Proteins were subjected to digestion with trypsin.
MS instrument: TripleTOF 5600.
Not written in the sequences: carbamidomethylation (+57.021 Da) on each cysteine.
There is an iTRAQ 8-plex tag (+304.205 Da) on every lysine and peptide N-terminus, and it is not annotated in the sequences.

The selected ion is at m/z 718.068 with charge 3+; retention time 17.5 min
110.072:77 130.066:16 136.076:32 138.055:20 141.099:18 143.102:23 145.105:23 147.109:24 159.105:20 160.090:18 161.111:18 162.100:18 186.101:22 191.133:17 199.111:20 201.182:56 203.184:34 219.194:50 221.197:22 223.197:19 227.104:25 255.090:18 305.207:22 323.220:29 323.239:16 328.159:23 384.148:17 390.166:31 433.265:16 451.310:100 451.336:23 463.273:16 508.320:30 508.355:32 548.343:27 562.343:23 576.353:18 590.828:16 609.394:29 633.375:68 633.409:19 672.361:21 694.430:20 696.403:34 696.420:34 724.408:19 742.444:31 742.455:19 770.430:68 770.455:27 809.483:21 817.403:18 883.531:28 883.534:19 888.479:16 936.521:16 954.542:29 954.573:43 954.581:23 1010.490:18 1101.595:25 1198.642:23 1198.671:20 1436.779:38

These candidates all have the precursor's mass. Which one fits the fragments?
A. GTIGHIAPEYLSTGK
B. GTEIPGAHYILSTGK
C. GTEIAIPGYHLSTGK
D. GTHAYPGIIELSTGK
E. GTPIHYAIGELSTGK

Candidate A. Ion types: b and y; matched: 11 for A, 6 for B, 6 for C, 6 for D and 5 for E.

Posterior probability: 99%
Identified fragments:
y1 451.31
y3 609.39
y4 696.42
y7 1101.60
y8 1198.67
b2 463.27
b5 770.46
b6 883.53
b7 954.57
b9++ 590.83
b10++ 672.36
y6-H2O 954.54
b6-H2O++ 433.27
a5 742.46
PEY internal 390.17
immonium H 110.07
immonium Y 136.08